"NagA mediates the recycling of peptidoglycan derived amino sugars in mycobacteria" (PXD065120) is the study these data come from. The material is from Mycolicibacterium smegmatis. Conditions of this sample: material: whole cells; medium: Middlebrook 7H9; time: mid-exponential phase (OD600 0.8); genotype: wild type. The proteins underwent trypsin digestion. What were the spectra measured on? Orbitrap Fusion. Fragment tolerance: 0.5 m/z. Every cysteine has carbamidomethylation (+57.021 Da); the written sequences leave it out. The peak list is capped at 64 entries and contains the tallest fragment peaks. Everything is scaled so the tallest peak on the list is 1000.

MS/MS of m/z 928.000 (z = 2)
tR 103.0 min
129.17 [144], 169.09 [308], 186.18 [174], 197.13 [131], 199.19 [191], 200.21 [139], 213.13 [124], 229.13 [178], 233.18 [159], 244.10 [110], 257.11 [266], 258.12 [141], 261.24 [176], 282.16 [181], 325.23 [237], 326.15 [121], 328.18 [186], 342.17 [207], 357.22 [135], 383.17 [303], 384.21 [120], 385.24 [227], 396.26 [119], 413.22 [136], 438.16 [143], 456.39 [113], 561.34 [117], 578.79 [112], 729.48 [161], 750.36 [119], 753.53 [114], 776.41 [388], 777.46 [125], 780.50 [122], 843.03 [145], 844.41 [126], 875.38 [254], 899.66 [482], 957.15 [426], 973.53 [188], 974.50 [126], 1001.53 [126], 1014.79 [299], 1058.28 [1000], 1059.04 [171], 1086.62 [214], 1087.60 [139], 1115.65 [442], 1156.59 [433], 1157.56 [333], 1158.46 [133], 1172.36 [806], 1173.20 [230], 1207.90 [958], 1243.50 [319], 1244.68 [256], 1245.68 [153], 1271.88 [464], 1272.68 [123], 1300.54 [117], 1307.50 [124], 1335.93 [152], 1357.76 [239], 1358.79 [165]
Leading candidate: LIDGVLSAIEDAQLNGAR (confidence 0.90)
Modified residues: none | Bond coverage: 7 of 17 | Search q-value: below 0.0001 | Observed mass: 1853.985 Da | Order not fixed by the main ion series: L1-D3, G4-V5, S7-A8, A12-R18
Fragment ions: 199.19 -> a2, 229.13 -> y2-NH3, 342.17 -> b3, 729.48 -> y7, 844.41 -> y8, 973.53 -> y9, 974.50 -> y9 13C, 1086.62 -> y10, 1087.60 -> y10 13C, 1244.68 -> y12, 1245.68 -> y12 13C, 1357.76 -> y13, 1358.79 -> y13 13C